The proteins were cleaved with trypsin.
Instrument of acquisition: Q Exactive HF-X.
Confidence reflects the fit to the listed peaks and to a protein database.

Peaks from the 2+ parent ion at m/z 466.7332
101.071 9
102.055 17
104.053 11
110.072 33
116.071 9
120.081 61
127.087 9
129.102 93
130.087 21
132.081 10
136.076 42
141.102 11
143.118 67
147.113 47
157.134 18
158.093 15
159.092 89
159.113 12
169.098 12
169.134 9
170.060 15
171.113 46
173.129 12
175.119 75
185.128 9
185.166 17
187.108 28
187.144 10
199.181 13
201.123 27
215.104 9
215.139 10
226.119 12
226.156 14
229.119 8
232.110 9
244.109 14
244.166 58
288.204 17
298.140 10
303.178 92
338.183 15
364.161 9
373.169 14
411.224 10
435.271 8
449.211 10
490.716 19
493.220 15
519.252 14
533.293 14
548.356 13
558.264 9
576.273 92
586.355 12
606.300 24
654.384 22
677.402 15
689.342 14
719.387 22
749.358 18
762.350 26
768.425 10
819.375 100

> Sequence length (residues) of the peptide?
It has 8 residues.

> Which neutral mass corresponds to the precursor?
Evaluating 2 × (m/z − 1.00728) gives 931.452 Da.

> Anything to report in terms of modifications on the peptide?
No, none to report.

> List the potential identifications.
IGWGTDQR
Estimated confidence: 99%

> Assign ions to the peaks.
101.071 immonium Q, 143.118 a_2, 158.093 y_1-NH3, 159.092 immonium W, 171.113 b_2, 175.119 y_1, 303.178 y_2, 373.169 y_6-NH3 2+, 519.252 y_4, 558.264 y_5-H2O, 576.273 y_5, 762.350 y_6, 819.375 y_7

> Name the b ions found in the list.
b2.